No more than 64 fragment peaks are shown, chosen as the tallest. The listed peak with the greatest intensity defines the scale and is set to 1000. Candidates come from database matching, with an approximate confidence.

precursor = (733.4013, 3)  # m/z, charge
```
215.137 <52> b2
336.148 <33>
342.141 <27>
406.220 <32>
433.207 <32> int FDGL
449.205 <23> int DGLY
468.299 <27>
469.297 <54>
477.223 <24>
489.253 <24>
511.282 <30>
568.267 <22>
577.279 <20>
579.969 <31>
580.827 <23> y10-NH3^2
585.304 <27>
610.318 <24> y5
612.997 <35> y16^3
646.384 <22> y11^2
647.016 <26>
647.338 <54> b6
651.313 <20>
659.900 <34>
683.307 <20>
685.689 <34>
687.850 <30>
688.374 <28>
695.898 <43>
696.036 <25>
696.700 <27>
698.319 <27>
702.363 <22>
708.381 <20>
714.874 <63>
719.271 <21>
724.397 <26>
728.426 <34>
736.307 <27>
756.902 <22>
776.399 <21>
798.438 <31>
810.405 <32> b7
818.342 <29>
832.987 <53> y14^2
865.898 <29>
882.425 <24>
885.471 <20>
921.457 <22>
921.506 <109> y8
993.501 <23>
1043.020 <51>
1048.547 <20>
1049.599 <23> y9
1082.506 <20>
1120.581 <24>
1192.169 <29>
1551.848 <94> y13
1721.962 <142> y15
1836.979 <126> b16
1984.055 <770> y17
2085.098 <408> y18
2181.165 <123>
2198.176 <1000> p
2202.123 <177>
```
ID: ITFDGLYPNKKPTITFNTK
Confidence in the match: 99%
Other contenders: none
Precursor error: +1.7 ppm
Cleavages seen: 12 of 18
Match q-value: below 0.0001
Taxon: Flavobacterium johnsoniae

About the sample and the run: The sample under study is from Flavobacterium johnsoniae. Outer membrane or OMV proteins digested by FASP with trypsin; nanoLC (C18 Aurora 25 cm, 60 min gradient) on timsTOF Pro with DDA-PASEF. Sample conditions: medium: CYE medium. Proteins were cut into peptides with trypsin. The peptides were measured on timsTOF Pro.